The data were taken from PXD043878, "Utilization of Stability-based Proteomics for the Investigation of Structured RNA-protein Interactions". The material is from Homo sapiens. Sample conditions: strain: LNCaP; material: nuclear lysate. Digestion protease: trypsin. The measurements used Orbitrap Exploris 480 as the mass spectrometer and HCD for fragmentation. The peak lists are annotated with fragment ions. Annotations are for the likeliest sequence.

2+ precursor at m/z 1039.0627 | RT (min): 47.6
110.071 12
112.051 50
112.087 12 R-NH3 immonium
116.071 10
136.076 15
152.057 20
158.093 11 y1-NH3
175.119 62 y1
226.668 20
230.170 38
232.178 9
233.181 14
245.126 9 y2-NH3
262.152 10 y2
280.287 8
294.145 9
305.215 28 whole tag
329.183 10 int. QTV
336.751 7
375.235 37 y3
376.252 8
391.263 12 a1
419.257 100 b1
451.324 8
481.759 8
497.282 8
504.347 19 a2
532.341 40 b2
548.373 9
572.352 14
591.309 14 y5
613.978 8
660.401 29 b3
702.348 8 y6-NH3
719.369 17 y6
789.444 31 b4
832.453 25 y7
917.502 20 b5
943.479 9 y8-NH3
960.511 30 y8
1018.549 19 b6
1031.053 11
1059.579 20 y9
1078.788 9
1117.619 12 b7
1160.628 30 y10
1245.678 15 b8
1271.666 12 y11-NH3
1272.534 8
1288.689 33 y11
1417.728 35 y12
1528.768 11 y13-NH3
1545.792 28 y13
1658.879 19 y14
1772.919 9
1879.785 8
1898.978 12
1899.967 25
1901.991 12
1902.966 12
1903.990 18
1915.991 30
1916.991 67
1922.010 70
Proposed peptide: (tmtpro)-NLQEQTVQLQSELSR (99%)
PTMs: a TMTpro tag on the N-terminus